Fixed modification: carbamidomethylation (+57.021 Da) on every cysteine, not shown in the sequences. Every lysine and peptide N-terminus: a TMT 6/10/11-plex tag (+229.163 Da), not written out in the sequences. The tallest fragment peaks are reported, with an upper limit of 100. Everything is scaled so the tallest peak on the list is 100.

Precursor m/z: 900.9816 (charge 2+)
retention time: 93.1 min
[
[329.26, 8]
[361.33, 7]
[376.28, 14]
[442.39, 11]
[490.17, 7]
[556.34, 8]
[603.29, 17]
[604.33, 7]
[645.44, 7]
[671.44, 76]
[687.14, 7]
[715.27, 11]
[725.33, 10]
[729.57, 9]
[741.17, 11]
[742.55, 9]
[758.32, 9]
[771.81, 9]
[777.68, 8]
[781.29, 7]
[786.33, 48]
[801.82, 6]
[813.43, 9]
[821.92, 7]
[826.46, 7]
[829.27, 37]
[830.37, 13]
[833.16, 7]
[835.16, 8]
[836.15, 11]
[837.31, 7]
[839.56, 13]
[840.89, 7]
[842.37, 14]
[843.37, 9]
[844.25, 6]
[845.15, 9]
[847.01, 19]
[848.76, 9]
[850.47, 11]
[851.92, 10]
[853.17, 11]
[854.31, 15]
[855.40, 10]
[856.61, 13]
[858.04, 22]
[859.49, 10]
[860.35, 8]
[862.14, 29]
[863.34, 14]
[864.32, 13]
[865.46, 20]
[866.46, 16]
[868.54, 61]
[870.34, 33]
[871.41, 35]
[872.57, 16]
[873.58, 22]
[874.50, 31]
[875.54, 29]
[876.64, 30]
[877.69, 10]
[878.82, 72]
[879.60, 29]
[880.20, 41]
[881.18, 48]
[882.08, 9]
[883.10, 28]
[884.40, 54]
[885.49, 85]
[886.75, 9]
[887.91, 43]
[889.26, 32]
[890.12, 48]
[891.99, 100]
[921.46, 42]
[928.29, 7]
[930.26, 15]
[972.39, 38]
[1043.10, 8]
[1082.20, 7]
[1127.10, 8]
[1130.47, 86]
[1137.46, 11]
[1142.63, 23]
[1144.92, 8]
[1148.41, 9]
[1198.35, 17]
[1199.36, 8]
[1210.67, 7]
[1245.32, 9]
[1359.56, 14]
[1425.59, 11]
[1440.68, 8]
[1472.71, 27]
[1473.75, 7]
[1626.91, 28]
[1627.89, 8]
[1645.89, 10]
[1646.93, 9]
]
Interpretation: VLNDSLTPEIEADR, probability 99%
Mods: only the fixed ones
Molecular formula: C74[13C]4H130N19[15N]O28
Calculated mass: 1799.9468 Da
Precursor mass error: +1.0 ppm
Matched intensity: 32%
Bond coverage: 11 of 13
Order taken from the database: P8-E9, A12-D13
Ion assignments: 891.99 -> prec-H2O^2+; 1130.47 -> y10; 671.44 -> b4; 972.39 -> b7; 829.27 -> y7; 871.41 -> b6; 1626.91 -> b13; 1472.71 -> y13; 603.29 -> y5; 872.57 -> b6 isotope; 854.31 -> b6-NH3; 930.26 -> y8; 1359.56 -> y12; 830.37 -> y7 isotope; 442.39 -> b2; 715.27 -> y6-NH3; 741.17 -> b5-NH3; 855.40 -> b6-NH3 isotope; 758.32 -> b5; 1245.32 -> y11; 329.26 -> b1; 1440.68 -> b11; 1627.89 -> b13 isotope; 556.34 -> b3; 490.17 -> y4; 361.33 -> y3; 604.33 -> y5 isotope; 1473.75 -> y13 isotope

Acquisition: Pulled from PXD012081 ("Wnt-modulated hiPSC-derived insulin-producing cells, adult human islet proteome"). The material is from Homo sapiens. Sample details: run type: fraction series; material: hiPSC-derived pancreatic endocrine cells and adult pancreatic islets (mixed in TMT pool); extract: basic pH reversed-phase peptide fraction. The digesting enzyme was trypsin. Spectra from Orbitrap Fusion, fragmentation method CID. Fragment masses are of low resolution, good to about 0.5 m/z.